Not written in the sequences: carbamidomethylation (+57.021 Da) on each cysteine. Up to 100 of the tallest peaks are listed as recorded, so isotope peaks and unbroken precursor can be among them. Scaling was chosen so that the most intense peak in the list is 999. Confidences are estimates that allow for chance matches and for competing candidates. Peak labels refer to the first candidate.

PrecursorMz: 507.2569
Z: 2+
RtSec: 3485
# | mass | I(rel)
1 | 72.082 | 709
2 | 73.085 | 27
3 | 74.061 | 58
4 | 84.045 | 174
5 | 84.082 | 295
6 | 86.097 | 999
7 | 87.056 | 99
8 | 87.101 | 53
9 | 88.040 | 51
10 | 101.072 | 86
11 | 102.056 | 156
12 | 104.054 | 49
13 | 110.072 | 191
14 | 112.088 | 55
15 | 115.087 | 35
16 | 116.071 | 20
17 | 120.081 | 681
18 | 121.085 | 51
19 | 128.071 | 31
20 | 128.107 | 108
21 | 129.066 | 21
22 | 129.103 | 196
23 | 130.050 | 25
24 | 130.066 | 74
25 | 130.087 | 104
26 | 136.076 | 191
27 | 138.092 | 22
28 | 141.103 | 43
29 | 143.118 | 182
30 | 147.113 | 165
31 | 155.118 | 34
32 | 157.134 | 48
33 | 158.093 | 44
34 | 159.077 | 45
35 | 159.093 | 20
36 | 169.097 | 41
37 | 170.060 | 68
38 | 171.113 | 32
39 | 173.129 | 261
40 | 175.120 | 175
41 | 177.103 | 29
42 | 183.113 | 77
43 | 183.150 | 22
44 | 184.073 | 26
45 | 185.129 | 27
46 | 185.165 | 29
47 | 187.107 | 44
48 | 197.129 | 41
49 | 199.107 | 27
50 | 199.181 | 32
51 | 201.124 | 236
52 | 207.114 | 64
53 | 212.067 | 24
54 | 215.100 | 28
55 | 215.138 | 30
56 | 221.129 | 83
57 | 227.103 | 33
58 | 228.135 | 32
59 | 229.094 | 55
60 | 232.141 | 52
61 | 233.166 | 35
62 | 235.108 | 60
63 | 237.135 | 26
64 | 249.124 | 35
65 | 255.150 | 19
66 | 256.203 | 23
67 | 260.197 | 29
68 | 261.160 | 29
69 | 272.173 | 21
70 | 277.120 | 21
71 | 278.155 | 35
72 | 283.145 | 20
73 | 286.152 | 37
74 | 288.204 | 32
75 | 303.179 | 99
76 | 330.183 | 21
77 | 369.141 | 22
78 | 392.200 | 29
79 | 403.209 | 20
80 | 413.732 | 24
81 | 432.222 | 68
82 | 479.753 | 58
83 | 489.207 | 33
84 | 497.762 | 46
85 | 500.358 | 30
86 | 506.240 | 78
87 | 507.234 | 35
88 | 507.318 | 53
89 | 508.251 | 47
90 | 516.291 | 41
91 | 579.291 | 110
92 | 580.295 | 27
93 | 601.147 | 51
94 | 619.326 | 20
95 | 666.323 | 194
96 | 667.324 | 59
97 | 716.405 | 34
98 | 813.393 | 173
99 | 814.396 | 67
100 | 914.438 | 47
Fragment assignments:
175.120	y1 +R
232.141	y2 +G
303.179	y3 +A
432.222	y4 +E
579.291	y5 +F
666.323	y6 +S
813.393	y7 +F
914.438	y8 +T
201.124	b2 +VT
158.093	y1-17
286.152	y3-17
183.113	b2-18
330.183	b3-18
173.129	a2
72.082	Imm-V
74.061	Imm-T
84.045	Imm-E-18
102.056	Imm-E
112.088	Imm-R-17
120.081	Imm-F
73.085	Imm-V iso1
121.085	Imm-F iso1
580.295	y5 iso1
667.324	y6 iso1
814.396	y7 iso1
Suggested sequence: VTFSFEAGR
Est. probability: 0.99
PTMs: none
Elemental formula: C46H68N12O14
Theoretical neutral mass: 1012.4978 Da
Precursor error: +1.4 ppm
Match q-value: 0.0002
From protein: Docking protein 2 (DOK2, O60496)
Protein positions: 207-215
Species: Homo sapiens
Residues the ladder does not order: none

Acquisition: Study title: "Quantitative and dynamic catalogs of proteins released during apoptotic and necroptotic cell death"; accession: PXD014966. Sample from Homo sapiens. Sample conditions: time: 7 h; method: label-free. For digestion, trypsin was used. Peptide fragmentation: HCD.